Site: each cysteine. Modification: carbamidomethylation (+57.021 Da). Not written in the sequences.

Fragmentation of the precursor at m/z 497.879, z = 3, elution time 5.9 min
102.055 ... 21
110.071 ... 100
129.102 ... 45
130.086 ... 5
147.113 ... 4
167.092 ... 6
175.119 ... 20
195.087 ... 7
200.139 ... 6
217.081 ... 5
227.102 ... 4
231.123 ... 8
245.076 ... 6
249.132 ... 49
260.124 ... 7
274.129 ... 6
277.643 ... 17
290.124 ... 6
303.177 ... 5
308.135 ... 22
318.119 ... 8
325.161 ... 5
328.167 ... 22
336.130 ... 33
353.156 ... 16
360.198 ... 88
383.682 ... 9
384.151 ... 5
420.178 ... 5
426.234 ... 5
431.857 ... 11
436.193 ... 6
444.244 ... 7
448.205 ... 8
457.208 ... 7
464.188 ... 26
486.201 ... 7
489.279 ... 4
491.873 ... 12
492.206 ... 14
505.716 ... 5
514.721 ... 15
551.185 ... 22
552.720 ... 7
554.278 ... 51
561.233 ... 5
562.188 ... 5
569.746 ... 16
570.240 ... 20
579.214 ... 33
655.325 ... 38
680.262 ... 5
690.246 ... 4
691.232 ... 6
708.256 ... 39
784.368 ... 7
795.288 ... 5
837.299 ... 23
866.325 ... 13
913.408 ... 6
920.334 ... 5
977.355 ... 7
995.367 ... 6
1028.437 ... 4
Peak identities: 175.119 y1 | 303.177 y2 | 360.198 y3 | 249.132 y4^2 | 554.278 y5 | 277.643 y5^2 | 655.325 y6 | 328.167 y6^2 | 784.368 y7 | 913.408 y8 | 457.208 y8^2 | 1028.437 y9 | 514.721 y9^2 | 431.857 y11^3 | 336.130 b3 | 464.188 b4 | 579.214 b5 | 708.256 b6 | 837.299 b7 | 995.367 b9 | 383.682 y7-18^2 | 448.205 y8-18^2 | 505.716 y9-18^2 | 569.746 y10-18^2 | 570.240 y10-17^2 | 318.119 b3-18 | 562.188 b5-17 | 690.246 b6-18 | 691.232 b6-17 | 920.334 b8-18 | 977.355 b9-18 | 308.135 a3 | 436.193 a4 | 680.262 a6 | 491.873 precursor-18^3 | 492.206 precursor-17^3 | 167.092 int(GH-28) | 195.087 int(GH) | 217.081 int(DE-28) | 245.076 int(DE) | 353.156 int(SHQ) | 102.055 imm(E) | 110.071 imm(H)
First choice: (pyro)-QSHQDEETGHGQR
Reliability: firm
Formula: C58H86N22O25; Monoisotopic mass: 1490.6134 Da; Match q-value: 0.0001; Organism: Homo sapiens; Measured neutral mass: 1490.615 Da

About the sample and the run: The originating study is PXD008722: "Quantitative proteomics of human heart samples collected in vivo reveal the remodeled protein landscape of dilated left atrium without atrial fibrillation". Species sampled: Homo sapiens. Recorded for this sample: material: right atrium biopsy; clinical group: mitral valve regurgitation; fraction: 2. Proteins were proteolysed with trypsin. Instrument used: Q Exactive. Fragmentation used: HCD.